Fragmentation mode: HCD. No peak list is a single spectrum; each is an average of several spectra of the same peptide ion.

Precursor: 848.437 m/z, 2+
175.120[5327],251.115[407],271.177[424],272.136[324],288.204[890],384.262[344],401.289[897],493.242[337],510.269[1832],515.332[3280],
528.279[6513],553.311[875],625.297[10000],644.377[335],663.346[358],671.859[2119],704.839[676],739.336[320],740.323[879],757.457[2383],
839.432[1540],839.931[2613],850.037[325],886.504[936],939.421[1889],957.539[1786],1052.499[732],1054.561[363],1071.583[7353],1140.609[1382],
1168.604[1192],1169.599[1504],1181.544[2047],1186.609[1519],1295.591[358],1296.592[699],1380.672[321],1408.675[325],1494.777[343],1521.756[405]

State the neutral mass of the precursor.
1694.859 Da = 2 × (m/z − 1.00728).

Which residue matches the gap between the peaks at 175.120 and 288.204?
The step is 113.084; leucine or isoleucine (L/I) has residue mass 113.084 and matches it.

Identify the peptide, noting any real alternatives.
Q(-17.03)LERDNAELENLIR
Posterior probability: 99%

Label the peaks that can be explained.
{"625.297": "b5", "1071.583": "y9", "175.120": "y1", "515.332": "y4", "839.931": "precursor-NH3++", "757.457": "y6", "671.859": "y11++", "1181.544": "b10", "939.421": "b8", "510.269": "b4", "957.539": "y8", "839.432": "precursor-H2O++", "1186.609": "y10", "1169.599": "y10-H2O isotope", "1168.604": "y10-H2O", "886.504": "y7", "401.289": "y3", "288.204": "y2", "1052.499": "b9", "704.839": "b12++", "271.177": "y2-NH3", "1521.756": "b13", "1054.561": "y9-NH3", "663.346": "y11-NH3++", "1295.591": "b11", "384.262": "y3-NH3", "493.242": "b4-NH3", "644.377": "y5", "1408.675": "b12", "272.136": "internal-RD", "1380.672": "a12", "739.336": "b6"}